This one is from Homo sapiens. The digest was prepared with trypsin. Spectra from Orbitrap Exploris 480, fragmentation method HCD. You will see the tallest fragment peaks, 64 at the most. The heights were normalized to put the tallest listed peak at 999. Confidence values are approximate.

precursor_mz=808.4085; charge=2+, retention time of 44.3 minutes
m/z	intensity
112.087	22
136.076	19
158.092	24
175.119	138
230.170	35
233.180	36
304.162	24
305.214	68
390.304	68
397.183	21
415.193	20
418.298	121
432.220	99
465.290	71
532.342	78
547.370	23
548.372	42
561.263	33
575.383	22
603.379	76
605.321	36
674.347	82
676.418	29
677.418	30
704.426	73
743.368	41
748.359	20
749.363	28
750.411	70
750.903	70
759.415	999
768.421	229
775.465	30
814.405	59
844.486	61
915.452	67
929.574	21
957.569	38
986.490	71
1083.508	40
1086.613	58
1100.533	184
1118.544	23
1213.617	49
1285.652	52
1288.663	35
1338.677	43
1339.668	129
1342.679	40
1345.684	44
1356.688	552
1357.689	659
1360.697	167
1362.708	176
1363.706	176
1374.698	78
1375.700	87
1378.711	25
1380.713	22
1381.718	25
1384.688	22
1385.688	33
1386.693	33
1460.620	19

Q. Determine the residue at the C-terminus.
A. Residue: arginine (R).

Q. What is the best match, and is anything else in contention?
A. {"[TMTpro]-LNATAS[Phospho]LEQER": 0.99}

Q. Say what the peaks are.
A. 112.087 = Imm-R-NH3, 158.092 = y1-NH3+, 175.119 = y1+, 304.162 = y2+, 305.214 = cleaved tag, 390.304 = a1+, 415.193 = y3-NH3+, 418.298 = b1+, 432.220 = y3+, 532.342 = b2+, 561.263 = y4+, 575.383 = a3+, 603.379 = b3+, 674.347 = y5+, 704.426 = b4+, 743.368 = y6-H3PO4+, 759.415 = parent-H3PO4++, 775.465 = b5+, 814.405 = y7-H3PO4+, 844.486 = b6-H3PO4+, 915.452 = y8-H3PO4+, 957.569 = b7-H3PO4+, 986.490 = y9-H3PO4+, 1086.613 = b8-H3PO4+, 1100.533 = y10-H3PO4+

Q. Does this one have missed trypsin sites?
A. Zero.